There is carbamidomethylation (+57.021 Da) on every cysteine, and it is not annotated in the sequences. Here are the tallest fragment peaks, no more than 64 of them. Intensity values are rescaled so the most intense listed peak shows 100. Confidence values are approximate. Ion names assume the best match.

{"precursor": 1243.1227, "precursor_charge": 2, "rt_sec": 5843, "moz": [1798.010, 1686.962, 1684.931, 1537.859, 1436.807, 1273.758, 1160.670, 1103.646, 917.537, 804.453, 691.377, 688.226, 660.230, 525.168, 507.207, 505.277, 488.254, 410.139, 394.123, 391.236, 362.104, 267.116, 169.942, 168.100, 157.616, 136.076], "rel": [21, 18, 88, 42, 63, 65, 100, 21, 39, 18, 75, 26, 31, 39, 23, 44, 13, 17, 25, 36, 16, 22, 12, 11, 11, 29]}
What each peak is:
* 391.24 = y3
* 505.28 = y4
* 691.38 = y6
* 804.45 = y7
* 917.54 = y8
* 1103.65 = y10
* 1160.67 = y11
* 1273.76 = y12
* 1436.81 = y13
* 1537.86 = y14
* 1684.93 = y15
* 1798.01 = y16
* 410.14 = b3
* 525.17 = b4
* 688.23 = b5
* 488.25 = y4-NH3
* 267.12 = a2
* 660.23 = a5
* 394.12 = internal DDY
* 507.21 = internal DDYI
* 136.08 = imm. Y
Rank 1: FM(+15.99)DDYIFTYIGSVLISVNPFK (confidence 0.65); else YMDDYIFTYIGSVLISVNPFK (confidence 0.20)
Different peptides fit this precursor.
Precursor neutral mass: 2484.231 Da

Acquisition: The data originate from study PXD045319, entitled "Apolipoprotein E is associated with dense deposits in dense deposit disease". Sampled organism(s): Homo sapiens. Recorded for this sample: material: laser-microdissected glomeruli (FFPE kidney biopsy). Cleaved with trypsin.